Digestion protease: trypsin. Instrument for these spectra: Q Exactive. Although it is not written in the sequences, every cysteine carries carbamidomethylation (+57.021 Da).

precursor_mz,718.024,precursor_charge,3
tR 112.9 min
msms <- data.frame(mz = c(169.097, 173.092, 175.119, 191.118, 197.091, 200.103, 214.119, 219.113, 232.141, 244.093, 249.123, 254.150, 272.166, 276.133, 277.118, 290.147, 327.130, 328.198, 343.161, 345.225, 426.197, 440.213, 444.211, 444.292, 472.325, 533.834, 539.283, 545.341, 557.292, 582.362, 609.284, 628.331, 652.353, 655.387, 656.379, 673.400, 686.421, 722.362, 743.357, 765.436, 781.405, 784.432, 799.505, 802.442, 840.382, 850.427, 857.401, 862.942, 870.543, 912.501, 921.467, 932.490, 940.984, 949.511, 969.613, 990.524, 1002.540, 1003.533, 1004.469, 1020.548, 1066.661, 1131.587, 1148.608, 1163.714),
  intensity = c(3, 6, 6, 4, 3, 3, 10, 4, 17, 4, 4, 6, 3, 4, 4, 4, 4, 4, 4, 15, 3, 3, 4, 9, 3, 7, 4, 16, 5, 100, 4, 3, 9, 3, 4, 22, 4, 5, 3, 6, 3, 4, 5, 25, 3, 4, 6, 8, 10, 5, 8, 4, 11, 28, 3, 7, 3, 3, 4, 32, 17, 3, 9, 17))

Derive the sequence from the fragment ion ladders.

Neutral mass 2151.050 Da (precursor m/z 718.024, 3+).

y series, C-terminal residue first, counted from water plus a proton (19.018):
y1 175.119: +156.101 = R
y2 232.141: +57.022 = G
y3 345.225: +113.084 = L/I
y4 444.292: +99.067 = V
y5 545.341: +101.049 = T
y6 673.400: +128.059 = Q
y7 802.442: +129.042 = E
y8 949.511: +147.069 = F
y9 1020.548: +71.037 = A
y10 1148.608: +128.060 = Q
Taking the last y ion from MH+ leaves 1003.45 = an open gap

Beginning at a proton (1.007), read the b ions from the N-terminus:
b2 214.119: +213.112 = a gap that may be G + R, or N + V (this step gives no order)
b3 343.161: +129.042 = E
b4 444.211: +101.050 = T
b5 557.292: +113.081 = L/I
b6 628.331: +71.039 = A
b7 743.357: +115.026 = D
b8 857.401: +114.044 = N
b9 1004.469: +147.068 = F

Partial sequence: [213.112]ETLADNFQAFEQTVLGR. L = Leu or Ile.

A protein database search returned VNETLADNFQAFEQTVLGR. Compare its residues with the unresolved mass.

The gap of 213.112 is VN, calculated 213.111.
Calculated mass 2151.060 Da; observed 2151.050 Da.

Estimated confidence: very high, 99%
Labelled peaks: 175.119 is y1, 191.118 is internal AF-28, 197.091 is b2-17, 200.103 is internal QA, 214.119 is b2, 219.113 is internal AF, 232.141 is y2, 244.093 is internal NE, 249.123 is internal FE-28, 276.133 is internal FQ, 277.118 is internal FE, 328.198 is y3-17, 343.161 is b3, 345.225 is y3, 426.197 is b4-18, 444.211 is b4, 444.292 is y4, 539.283 is b5-18, 545.341 is y5, 557.292 is b5, 628.331 is b6, 655.387 is y6-18, 656.379 is y6-17, 673.400 is y6, 743.357 is b7, 784.432 is y7-18, 802.442 is y7, 840.382 is b8-17, 857.401 is b8, 932.490 is y8-17, 949.511 is y8, 1002.540 is y9-18, 1004.469 is b9, 1020.548 is y9, 1131.587 is y10-17, 1148.608 is y10